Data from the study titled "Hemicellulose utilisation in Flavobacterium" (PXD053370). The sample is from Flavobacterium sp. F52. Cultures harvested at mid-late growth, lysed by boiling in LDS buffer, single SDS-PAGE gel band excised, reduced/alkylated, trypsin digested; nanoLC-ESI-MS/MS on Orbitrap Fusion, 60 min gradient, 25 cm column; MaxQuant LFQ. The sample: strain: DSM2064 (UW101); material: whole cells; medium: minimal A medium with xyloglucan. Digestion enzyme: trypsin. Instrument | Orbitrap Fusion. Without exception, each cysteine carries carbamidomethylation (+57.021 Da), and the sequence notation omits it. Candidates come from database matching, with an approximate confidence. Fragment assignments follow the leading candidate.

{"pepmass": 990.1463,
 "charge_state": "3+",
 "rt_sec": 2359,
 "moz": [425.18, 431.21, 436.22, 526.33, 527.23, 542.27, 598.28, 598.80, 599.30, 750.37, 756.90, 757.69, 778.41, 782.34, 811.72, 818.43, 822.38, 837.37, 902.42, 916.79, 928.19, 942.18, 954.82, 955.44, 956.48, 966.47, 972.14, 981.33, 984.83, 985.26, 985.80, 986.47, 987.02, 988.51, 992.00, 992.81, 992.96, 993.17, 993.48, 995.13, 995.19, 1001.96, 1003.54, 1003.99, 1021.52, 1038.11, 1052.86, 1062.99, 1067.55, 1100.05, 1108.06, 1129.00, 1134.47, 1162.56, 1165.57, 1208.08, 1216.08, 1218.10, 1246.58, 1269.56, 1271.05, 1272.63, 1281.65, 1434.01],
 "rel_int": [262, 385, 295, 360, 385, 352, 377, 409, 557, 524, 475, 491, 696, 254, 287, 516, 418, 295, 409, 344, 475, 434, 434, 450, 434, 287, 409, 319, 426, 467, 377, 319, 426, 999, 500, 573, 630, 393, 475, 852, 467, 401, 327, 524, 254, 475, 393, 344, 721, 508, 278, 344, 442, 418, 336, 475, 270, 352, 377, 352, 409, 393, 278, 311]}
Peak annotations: y9 (988.51), y11++ (598.80), y14++ (778.41), y20++ (1108.06), y21++ (1165.57), y22++ (1216.08), y23++ (1272.63), b4 (425.18), b15++ (837.37), b17++ (955.44), b20++ (1062.99), y5-H2O (599.30)
Interpretation: GYGFITDEETGKDIFVHASGINAEELR
How sure: 90%
Modifications: none; Bond coverage: 10 of 26; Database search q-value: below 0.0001; Protein match: Cold shock protein CspA (cspV, A0A1G5BH31); Order taken from the database: G1-F4, E8-D13, I14-F15, S19-G20, I21-R27